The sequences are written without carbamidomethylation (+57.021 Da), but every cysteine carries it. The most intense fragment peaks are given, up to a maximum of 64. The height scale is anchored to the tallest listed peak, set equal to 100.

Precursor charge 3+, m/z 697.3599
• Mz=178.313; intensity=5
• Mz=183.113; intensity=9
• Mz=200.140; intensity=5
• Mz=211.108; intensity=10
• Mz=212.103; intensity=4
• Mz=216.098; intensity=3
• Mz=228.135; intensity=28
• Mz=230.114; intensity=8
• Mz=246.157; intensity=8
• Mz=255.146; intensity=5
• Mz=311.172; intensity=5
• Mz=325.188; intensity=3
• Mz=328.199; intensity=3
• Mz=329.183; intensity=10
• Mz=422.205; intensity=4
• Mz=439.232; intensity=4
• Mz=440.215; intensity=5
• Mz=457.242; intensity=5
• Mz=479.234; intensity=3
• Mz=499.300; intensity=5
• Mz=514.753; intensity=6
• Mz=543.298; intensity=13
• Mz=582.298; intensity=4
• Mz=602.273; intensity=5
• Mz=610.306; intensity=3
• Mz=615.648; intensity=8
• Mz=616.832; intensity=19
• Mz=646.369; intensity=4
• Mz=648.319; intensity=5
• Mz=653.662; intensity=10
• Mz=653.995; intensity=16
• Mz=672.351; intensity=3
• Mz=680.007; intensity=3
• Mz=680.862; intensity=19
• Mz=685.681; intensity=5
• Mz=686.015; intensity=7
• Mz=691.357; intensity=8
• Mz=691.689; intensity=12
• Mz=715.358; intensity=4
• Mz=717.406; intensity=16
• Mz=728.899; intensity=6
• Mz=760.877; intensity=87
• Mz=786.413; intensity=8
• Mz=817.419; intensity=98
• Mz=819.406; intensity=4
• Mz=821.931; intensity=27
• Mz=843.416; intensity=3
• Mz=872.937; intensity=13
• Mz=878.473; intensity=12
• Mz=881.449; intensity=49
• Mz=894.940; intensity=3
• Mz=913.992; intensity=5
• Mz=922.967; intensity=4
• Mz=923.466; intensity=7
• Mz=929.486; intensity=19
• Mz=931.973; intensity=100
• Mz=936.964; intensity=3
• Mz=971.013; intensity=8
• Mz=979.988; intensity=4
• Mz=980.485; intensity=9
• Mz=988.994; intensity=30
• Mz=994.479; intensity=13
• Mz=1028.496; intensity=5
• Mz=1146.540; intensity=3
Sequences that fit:
  LNTQLCQFRPDAFGGLPR [high]
PTMs: only the fixed ones; Elemental formula: C92H144N28O26S; Monoisotopic mass: 2089.0527 Da; Precursor mass error: +2.5 ppm; Source protein: Carboxypeptidase N subunit 2 (CPN2, P22792); Position in protein: 81-98; Species: Homo sapiens; Neutral mass: 2089.058 Da
Matched peaks:
• Mz=178.313; intensity=5; annotation=?
• Mz=183.113; intensity=9; annotation=?
• Mz=200.140; intensity=5; annotation=a2
• Mz=211.108; intensity=10; annotation=b2-NH3
• Mz=212.103; intensity=4; annotation=int TQ-H2O
• Mz=216.098; intensity=3; annotation=int NT
• Mz=228.135; intensity=28; annotation=b2
• Mz=230.114; intensity=8; annotation=int TQ
• Mz=246.157; intensity=8; annotation=?
• Mz=255.146; intensity=5; annotation=y2-NH3
• Mz=311.172; intensity=5; annotation=b3-H2O
• Mz=325.188; intensity=3; annotation=int GGLP
• Mz=328.199; intensity=3; annotation=?
• Mz=329.183; intensity=10; annotation=b3
• Mz=422.205; intensity=4; annotation=?
• Mz=439.232; intensity=4; annotation=b4-H2O
• Mz=440.215; intensity=5; annotation=b4-NH3
• Mz=457.242; intensity=5; annotation=b4
• Mz=479.234; intensity=3; annotation=?
• Mz=499.300; intensity=5; annotation=y5
• Mz=514.753; intensity=6; annotation=?
• Mz=543.298; intensity=13; annotation=y10^2
• Mz=582.298; intensity=4; annotation=?
• Mz=602.273; intensity=5; annotation=?
• Mz=610.306; intensity=3; annotation=?
• Mz=615.648; intensity=8; annotation=?
• Mz=616.832; intensity=19; annotation=y11^2
• Mz=646.369; intensity=4; annotation=y6
• Mz=648.319; intensity=5; annotation=?
• Mz=653.662; intensity=10; annotation=?
• Mz=653.995; intensity=16; annotation=?
• Mz=672.351; intensity=3; annotation=y12-NH3^2
• Mz=680.007; intensity=3; annotation=?
• Mz=680.862; intensity=19; annotation=y12^2
• Mz=685.681; intensity=5; annotation=?
• Mz=686.015; intensity=7; annotation=?
• Mz=691.357; intensity=8; annotation=prec-H2O^3
• Mz=691.689; intensity=12; annotation=prec-NH3^3
• Mz=715.358; intensity=4; annotation=?
• Mz=717.406; intensity=16; annotation=y7
• Mz=728.899; intensity=6; annotation=?
• Mz=760.877; intensity=87; annotation=y13^2
• Mz=786.413; intensity=8; annotation=?
• Mz=817.419; intensity=98; annotation=y14^2
• Mz=819.406; intensity=4; annotation=?
• Mz=821.931; intensity=27; annotation=?
• Mz=843.416; intensity=3; annotation=?
• Mz=872.937; intensity=13; annotation=y15-NH3^2
• Mz=878.473; intensity=12; annotation=?
• Mz=881.449; intensity=49; annotation=y15^2
• Mz=894.940; intensity=3; annotation=?
• Mz=913.992; intensity=5; annotation=?
• Mz=922.967; intensity=4; annotation=y16-H2O^2
• Mz=923.466; intensity=7; annotation=y16-NH3^2
• Mz=929.486; intensity=19; annotation=y9
• Mz=931.973; intensity=100; annotation=y16^2
• Mz=936.964; intensity=3; annotation=?
• Mz=971.013; intensity=8; annotation=?
• Mz=979.988; intensity=4; annotation=y17-H2O^2
• Mz=980.485; intensity=9; annotation=y17-NH3^2
• Mz=988.994; intensity=30; annotation=y17^2
• Mz=994.479; intensity=13; annotation=?
• Mz=1028.496; intensity=5; annotation=?
• Mz=1146.540; intensity=3; annotation=?

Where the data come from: The sample was sourced from Homo sapiens. Experimental condition: method: Orbitrap Fusion Lumos, trypsin digest, EThcD. The digesting enzyme was trypsin. Ions fragmented via HCD.